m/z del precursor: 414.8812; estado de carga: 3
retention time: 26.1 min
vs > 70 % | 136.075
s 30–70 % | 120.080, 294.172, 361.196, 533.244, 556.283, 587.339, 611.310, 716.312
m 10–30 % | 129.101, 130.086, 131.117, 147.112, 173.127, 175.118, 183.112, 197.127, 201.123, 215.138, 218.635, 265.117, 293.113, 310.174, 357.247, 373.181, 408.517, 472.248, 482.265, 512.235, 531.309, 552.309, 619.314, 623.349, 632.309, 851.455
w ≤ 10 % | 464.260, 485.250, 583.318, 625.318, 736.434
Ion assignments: 129.10 (y1-H2O) | 130.09 (y1-NH3) | 136.08 (Y immonium) | 147.11 (y1) | 265.12 (a2) | 293.11 (b2) | 552.31 (y4) | 623.35 (y5) | 736.43 (y6) | 851.46 (y7)
Best match: YEVDIANYKK (prob. 0.90)
Modifications: none
Chemical formula: C57H87N13O18
Calculated mass: 1241.6292 Da
Precursor error: -6.0 ppm
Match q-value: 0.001
Measured neutral mass: 1241.622 Da
Order not shown by the fragments: Y1-E2, N7-K9

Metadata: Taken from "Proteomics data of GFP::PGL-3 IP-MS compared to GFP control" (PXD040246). Biological source: Caenorhabditis elegans. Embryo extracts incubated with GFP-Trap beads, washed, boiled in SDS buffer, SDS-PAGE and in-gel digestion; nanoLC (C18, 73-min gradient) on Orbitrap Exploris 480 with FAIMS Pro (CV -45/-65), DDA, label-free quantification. Proteins were cut into peptides with trypsin. Instrument and fragmentation method: Orbitrap Exploris 480, HCD.